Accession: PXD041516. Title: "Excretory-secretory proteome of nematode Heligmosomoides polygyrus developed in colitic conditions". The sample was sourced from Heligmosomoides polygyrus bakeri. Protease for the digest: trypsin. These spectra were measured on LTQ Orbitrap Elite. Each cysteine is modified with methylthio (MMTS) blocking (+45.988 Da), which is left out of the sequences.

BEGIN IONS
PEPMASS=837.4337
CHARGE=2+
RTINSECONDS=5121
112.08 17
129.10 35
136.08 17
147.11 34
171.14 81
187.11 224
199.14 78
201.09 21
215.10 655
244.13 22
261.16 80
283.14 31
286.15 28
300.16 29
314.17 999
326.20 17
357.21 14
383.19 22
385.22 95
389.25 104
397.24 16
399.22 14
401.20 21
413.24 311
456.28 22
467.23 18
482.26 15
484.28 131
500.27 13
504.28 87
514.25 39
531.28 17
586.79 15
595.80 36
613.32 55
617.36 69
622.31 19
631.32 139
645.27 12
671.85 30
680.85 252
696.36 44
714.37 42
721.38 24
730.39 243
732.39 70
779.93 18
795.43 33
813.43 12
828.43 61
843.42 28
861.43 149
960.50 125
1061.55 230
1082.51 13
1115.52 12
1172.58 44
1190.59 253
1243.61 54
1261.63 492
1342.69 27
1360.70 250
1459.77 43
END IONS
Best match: DVVVAETVEDIDKNK
P(correct): 0.99
Modified residues: none
Formula: C71H120N18O28
Theoretical neutral mass: 1672.8519 Da
Precursor mass error: +0.5 ppm
Matched intensity: 92%
Cleavages seen: 14 of 14
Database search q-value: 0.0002
Protein match: Reticulocalbin-3 (HPBE_LOCUS7240, A0A183FJM4)
Species: Heligmosomoides polygyrus
Neutral mass: 1672.853 Da
Order not shown by the fragments: none
Interpreted peaks:
mz,ion
129.10,y1-H2O
147.11,y1
187.11,a2
199.14,int(VV)
215.10,b2
244.13,y2-NH3
261.16,y2
300.16,int(VAE)
314.17,b3
389.25,y3
399.22,int(VVAE)
401.20,int(VAET)
413.24,b4
456.28,a5
484.28,b5
504.28,y4
531.28,y9++
586.79,y10-H2O++
595.80,y10++
613.32,b6
617.36,y5
622.31,y11-H2O++
631.32,y11++
671.85,y12-H2O++
680.85,y12++
696.36,b7-H2O
714.37,b7
721.38,y13-H2O++
730.39,y13++
732.39,y6
779.93,y14++
795.43,b8-H2O
813.43,b8
828.43,precursor-H2O++
843.42,y7-H2O
861.43,y7
960.50,y8
1061.55,y9
1172.58,y10-H2O
1190.59,y10
1243.61,y11-H2O
1261.63,y11
1342.69,y12-H2O
1360.70,y12
1459.77,y13